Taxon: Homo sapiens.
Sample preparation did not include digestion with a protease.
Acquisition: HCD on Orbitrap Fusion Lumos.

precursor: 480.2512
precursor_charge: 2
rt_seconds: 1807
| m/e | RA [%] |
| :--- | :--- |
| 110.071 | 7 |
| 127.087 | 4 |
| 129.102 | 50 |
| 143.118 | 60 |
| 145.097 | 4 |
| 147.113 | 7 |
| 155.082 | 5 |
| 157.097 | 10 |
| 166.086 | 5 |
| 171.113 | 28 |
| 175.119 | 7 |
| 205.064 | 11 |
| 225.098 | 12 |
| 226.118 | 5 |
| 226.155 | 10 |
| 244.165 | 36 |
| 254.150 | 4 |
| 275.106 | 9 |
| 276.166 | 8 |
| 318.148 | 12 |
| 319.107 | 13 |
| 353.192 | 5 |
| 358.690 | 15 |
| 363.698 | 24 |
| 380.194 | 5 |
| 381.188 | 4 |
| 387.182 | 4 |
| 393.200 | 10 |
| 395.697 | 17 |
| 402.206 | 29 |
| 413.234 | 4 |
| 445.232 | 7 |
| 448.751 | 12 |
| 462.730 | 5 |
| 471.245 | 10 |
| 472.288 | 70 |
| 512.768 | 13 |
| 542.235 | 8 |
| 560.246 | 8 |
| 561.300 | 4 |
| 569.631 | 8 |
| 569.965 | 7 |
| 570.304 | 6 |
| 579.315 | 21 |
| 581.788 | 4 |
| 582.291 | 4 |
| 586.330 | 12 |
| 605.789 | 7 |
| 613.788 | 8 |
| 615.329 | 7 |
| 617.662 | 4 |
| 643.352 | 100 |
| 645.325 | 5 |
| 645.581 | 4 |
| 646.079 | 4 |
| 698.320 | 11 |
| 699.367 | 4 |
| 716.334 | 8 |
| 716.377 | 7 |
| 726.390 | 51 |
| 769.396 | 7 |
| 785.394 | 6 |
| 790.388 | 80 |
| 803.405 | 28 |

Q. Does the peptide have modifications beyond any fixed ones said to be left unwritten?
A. None to report.

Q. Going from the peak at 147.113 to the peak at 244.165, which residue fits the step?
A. The peaks are 97.052 apart, matching proline (P) with residue mass 97.053.

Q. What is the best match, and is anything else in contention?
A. GVSHSFTPK
Reliability: 0.99

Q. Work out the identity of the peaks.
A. 147.11 y(1); 244.17 y(2); 579.32 y(5); 716.38 y(6); 358.69 y(6)²⁺; 803.41 y(7); 402.21 y(7)²⁺; 157.10 b(2); 381.19 b(4); 716.33 b(7); 226.16 y(2)-H2O; 561.30 y(5)-H2O; 785.39 y(7)-H2O; 393.20 y(7)-H2O²⁺; 226.12 b(3)-H2O; 698.32 b(7)-H2O; 129.10 a(2); 353.19 a(4); 471.25 parent-H2O²⁺; 110.07 imm(H)
Apparently also in the isolation window: AVM[+15.9949]GNPVTR (2+, m/z 480.75): 171.11 b(2); 175.12 y(1); 276.17 y(2); 318.15 b(3); 472.29 y(4); 586.33 y(5); 643.35 y(6); 790.39 y(7)